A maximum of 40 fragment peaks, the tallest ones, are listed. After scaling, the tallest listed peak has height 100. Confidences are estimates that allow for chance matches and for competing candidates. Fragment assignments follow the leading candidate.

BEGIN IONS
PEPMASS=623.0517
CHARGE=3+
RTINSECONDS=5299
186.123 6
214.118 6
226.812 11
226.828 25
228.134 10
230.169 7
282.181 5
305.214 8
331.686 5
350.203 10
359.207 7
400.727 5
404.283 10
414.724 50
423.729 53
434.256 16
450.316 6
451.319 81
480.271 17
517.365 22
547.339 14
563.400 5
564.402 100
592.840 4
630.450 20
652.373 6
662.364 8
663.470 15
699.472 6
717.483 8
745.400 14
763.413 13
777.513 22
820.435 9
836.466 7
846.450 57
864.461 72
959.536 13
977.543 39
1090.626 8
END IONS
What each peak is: 451.319 [y1], 564.402 [y2], 663.470 [y3], 777.513 [y4], 434.256 [b1], 547.339 [b2], 662.364 [b3], 763.413 [b4], 864.461 [b5], 977.543 [b6], 1090.626 [b7], 745.400 [b4-H2O], 846.450 [b5-H2O], 959.536 [b6-H2O], 836.466 [a5], 186.123 [internal NV-CO], 214.118 [internal NV], 228.134 [internal LN], 305.214 [intact tag]
ID: (tmtpro)-EIS(fo)TTLLNVIK(tmtpro) (confidence 90%)
Precursor error: +0.5 ppm
Explained intensity: 64%
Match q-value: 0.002
Protein's organism: Bdellovibrio bacteriovorus
Observed mass: 1866.133 Da

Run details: The peptides come from proteins digested with trypsin. The spectra were recorded on Orbitrap Fusion Lumos.